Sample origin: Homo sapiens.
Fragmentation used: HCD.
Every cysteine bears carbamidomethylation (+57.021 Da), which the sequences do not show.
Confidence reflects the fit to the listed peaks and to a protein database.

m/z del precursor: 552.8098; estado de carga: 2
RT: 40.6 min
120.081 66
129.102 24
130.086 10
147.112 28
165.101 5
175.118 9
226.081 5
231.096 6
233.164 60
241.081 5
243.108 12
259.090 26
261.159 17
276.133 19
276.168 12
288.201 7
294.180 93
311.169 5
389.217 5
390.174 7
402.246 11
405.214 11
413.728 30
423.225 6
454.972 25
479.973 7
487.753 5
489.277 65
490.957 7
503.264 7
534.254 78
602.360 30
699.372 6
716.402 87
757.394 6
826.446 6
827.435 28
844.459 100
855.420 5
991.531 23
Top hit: IFQNISNLR
ID confidence: 99%
Alternatives: none
Modified residues: none
Theoretical neutral mass: 1103.6087 Da
Error: -3.3 ppm
Organism: Homo sapiens
Order not fixed by the main ion series: none
Fragment ions: y7 844.459; y6 716.402; imm. F 120.081; y4 489.277; a2 233.164; y7-H2O 2+ 413.728; y5 602.360; y7-NH3 827.435; y8 991.531; int FQ 276.133; b2 261.159; int QN 243.108; y3 402.246; y1 175.118; b4 503.264; y2 288.201; int FQN 390.174; y6-NH3 699.372; y7-H2O 826.446; b3 389.217; y8-NH3 2+ 487.753